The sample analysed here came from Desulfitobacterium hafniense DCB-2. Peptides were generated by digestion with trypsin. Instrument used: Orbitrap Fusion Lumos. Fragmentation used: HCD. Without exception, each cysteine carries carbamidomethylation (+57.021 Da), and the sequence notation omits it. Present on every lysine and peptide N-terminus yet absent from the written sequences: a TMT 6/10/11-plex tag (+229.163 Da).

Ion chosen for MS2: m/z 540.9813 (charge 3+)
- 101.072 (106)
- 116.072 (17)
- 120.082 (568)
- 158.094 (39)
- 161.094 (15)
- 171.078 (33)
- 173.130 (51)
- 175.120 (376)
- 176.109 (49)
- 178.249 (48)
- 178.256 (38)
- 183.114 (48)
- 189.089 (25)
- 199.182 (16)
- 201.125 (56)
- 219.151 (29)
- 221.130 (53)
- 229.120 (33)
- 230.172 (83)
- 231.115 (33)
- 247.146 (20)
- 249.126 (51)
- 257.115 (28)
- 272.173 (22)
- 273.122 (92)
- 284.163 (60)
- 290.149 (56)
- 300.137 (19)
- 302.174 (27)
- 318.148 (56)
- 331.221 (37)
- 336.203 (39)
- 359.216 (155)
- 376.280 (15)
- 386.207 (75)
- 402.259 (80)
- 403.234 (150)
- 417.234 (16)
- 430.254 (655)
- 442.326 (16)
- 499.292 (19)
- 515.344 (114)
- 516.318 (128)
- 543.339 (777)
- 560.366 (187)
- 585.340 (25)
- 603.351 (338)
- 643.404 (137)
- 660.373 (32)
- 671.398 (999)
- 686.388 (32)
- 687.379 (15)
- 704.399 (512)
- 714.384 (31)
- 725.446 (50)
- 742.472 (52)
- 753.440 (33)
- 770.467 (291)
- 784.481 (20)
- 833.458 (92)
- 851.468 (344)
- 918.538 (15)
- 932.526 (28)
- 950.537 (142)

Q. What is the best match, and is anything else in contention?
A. EALQVFTSLLDR [near certain]

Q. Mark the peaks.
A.
mz,ion
175.120,y1 +R
290.149,y2 +D
403.234,y3 +L
516.318,y4 +L
603.351,y5 +S
704.399,y6 +T
851.468,y7 +F
950.537,y8 +V
359.216,b1 +E
430.254,b2 +A
543.339,b3 +L
671.398,b4 +Q
770.467,b5 +V
158.094,y1-NH3
273.122,y2-NH3
386.207,y3-NH3
499.292,y4-NH3
585.340,y5-H2O
686.388,y6-H2O
687.379,y6-NH3
833.458,y7-H2O
417.234,y7-H2O++
932.526,y8-H2O
753.440,b5-NH3
331.221,a1
402.259,a2
515.344,a3
643.404,a4
742.472,a5
161.094,int(TS-CO)
171.078,int(TS-H2O)
173.130,int(SL-CO)
183.114,int(SL-H2O)
189.089,int(TS)
201.125,int(SL)
219.151,int(VF-CO)
221.130,int(FT-CO)
229.120,int(LD)
231.115,int(FT-H2O)
247.146,int(VF)
249.126,int(FT)
284.163,int(TSL-H2O)
302.174,int(TSL)
101.072,imm Q
120.082,imm F
230.172,whole tag

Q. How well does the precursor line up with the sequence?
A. The calculated m/z equals 540.9768; accordingly, the error equals +8.3 ppm.

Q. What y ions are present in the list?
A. y1, y2, y3, y4, y5, y6, y7 and y8.